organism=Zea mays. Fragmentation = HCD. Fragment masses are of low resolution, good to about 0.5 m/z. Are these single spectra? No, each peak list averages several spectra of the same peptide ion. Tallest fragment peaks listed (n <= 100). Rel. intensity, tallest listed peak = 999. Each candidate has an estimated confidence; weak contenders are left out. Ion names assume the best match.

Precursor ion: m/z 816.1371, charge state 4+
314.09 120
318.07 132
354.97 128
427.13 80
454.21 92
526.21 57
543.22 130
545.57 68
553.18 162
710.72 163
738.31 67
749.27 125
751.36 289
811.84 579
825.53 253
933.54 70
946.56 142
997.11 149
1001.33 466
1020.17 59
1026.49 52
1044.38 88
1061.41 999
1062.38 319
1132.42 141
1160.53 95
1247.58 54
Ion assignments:
- 318.07: y3
- 710.72: y24^3
- 749.27: y25^3
- 811.84: p-H2O^4
- 825.53: y19^2
- 946.56: y22^2
- 997.11: y23^2
- 1001.33: y33^3
- 1020.17: b33^3
- 1026.49: y11
- 1061.41: b22^2
- 1132.42: b11
Candidate: FISSHDSAATDHTGGKPAVANGGGHGAAN[+0.9840]GTVNGK
Certainty: 40%
Other contenders: FISSHDSAATDHTGGKPAVANGGGHGAANGTVN[+0.9840]GK (prob. 25%); FISSHDSAATDHTGGKPAVAN[+0.9840]GGGHGAANGTVNGK (prob. 20%)
Same sequence; the site is what is uncertain.